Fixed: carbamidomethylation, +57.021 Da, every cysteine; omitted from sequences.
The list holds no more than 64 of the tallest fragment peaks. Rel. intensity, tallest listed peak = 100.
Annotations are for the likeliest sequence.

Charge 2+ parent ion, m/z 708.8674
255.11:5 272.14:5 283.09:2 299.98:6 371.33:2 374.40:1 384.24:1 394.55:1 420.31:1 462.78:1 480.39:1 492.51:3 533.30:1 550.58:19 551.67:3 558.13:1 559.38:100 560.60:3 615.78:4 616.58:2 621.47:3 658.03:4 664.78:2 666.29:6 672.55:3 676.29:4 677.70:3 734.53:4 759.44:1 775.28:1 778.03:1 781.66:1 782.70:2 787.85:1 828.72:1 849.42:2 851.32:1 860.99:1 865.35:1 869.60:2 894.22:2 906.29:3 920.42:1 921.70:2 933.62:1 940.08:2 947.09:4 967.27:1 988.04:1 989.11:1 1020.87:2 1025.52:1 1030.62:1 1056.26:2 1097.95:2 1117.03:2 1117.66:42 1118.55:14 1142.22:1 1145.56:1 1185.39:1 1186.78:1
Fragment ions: 492.51 -> y4 | 621.47 -> y5 +E | 734.53 -> y6 +I | 1117.66 -> y10 | 559.38 -> y10^2 | 615.78 -> y11^2 +L | 666.29 -> b6-NH3 | 272.14 -> a2 | 550.58 -> y10-H2O^2 or b5-H2O | 1118.55 -> y10 13C
Putative IDs:
#1 WLPNGDIEFIGR (98%)
Mods: none
Theoretical neutral mass: 1415.7197 Da
Error: +0.4 ppm
Cleavages seen: 5 of 11
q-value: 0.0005
Source protein: Surfactin synthase subunit 1 (srfAA, P27206)
Taxon: Bacillus subtilis
Measured neutral mass: 1415.720 Da
Order taken from the database: P3-D6, F9-R12

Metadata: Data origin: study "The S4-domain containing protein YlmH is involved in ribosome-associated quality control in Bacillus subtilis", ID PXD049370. Derived from Bacillus subtilis subsp. subtilis str. 168. Sample conditions: strain: 168; material: cells; medium: LB; extract: anti-FLAG affinity pull-down, in-gel tryptic digest. Peptides were produced with trypsin as the protease. The instrument in this experiment was Q Exactive Plus. The fragment scans are low resolution (about ±0.5 m/z).